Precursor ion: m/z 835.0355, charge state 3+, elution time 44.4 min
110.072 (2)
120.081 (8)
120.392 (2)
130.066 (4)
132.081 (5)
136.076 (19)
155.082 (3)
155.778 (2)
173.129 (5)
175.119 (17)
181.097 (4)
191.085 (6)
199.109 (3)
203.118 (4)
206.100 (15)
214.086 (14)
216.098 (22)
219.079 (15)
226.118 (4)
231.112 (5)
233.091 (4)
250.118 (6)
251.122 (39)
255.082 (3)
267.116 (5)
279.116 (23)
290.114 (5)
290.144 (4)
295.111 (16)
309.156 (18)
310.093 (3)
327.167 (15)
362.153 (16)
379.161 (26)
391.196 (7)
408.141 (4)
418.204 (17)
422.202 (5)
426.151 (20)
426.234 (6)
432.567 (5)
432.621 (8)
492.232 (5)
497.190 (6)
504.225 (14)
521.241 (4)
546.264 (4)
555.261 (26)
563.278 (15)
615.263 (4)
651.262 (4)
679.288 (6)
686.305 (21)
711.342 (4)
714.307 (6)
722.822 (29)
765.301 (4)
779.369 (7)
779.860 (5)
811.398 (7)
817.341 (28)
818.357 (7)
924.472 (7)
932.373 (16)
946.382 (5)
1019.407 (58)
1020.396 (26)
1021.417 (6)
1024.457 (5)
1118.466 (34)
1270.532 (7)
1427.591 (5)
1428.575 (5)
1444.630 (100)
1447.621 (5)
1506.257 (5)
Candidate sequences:
- M[Oxidation]FMAATNYLPTQVSDMMHQDR: tentative
- MFM[Oxidation]AATNYLPTQVSDMMHQDR: speculative
From protein: WD repeat domain phosphoinositide-interacting protein 1 (WIPI1, Q5MNZ9)
Location: 282-302
Neutral mass: 2502.085 Da
Annotated peaks for the leading candidate: 1444.63 y12; 1019.41 y8; 251.12 internal-FM-CO; 1118.47 y9; 722.82 y12^2+; 817.34 y6; 555.26 y4; 379.16 internal-TNY; 279.12 internal-FM; 216.10 internal-TN; 686.31 y5; 426.15 b3; 136.08 immonium Y; 309.16 internal-PTQ-H2O; 418.20 y3; 175.12 y1; 295.11 b2; 932.37 y7; 362.15 b3-CH4SO; 327.17 internal-PTQ; 504.23 b5-CH4SO; 120.08 immonium F; 779.37 y13^2+; 391.20 internal-NYL; 497.19 b4; 714.31 y12-NH3^2+; 426.23 internal-PTQV; 231.11 b2-CH4SO; 267.12 a2; 1427.59 y12-NH3; 946.38 b8; 408.14 b3-H2O; 765.30 b7-H2O; 181.10 internal-PT-H2O; 290.14 y2; 615.26 y10-NH3^2+; 651.26 b6-H2O; 199.11 internal-PT; 110.07 immonium H

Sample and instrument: Source species: Homo sapiens. Proteins were digested with trypsin. Dissociation method: HCD.